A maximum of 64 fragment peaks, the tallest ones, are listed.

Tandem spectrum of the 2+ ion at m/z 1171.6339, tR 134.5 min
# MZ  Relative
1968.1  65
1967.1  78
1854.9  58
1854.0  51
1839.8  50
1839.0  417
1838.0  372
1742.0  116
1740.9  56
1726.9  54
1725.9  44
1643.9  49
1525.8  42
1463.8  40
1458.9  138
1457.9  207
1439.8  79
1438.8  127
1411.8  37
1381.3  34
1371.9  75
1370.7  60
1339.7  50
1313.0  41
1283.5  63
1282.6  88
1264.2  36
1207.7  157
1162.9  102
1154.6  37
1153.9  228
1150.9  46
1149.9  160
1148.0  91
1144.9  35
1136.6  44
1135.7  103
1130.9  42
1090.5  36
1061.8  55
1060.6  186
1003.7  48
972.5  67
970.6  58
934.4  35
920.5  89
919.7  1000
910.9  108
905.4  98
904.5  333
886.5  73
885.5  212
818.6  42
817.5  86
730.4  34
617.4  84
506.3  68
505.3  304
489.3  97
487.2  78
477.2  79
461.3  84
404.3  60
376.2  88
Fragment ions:
  376.2 a2 or y1
  404.3 b2
  477.2 a3
  487.2 b3-H2O
  489.3 y2
  505.3 b3
  506.3 b3 13C
  617.4 y3
  730.4 y4
  817.5 y5
  818.6 y5 13C
  885.5 b7
  904.5 y6
  905.4 y6 13C
  919.7 y15^2+
  972.5 b8
  1003.7 y7
  1060.6 y8
  1061.8 y8 13C
  1135.7 b9
  1136.6 b9 13C
  1162.9 prec-H2O^2+
  1207.7 y9
  1282.6 b10
  1283.5 b10 13C
  1339.7 b11
  1370.7 y10
  1438.8 b12
  1457.9 y11
  1458.9 y11 13C
  1525.8 b13
  1643.9 y13
  1725.9 b15
  1726.9 b15 13C
  1740.9 y14
  1838.0 y15
  1839.0 y15 13C
  1854.0 b16
  1854.9 b16 13C
  1967.1 b17
  1968.1 b17 13C
Peptide matches:
1. [TMT6plex]-SSTPPGESYFGVSSLQLK[TMT6plex] (0.99)
PTMs: a TMT 6/10/11-plex tag on the N-terminus and a TMT 6/10/11-plex tag on K18; Theoretical neutral mass: 2341.2571 Da; Precursor error: -1.7 ppm; Share of listed intensity explained: 77%; Bond coverage: 15 of 17; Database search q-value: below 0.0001; From protein: Serine/arginine repetitive matrix protein 2 (SRRM2, Q9UQ35); Residues: 1041-1058; Organism: Homo sapiens

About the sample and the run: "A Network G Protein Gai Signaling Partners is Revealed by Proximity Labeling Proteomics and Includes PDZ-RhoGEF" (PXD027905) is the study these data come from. The sample was taken from Homo sapiens. Enzyme: trypsin. Instrument and fragmentation method: Orbitrap Fusion, CID. Fragment tolerance: 0.5 m/z.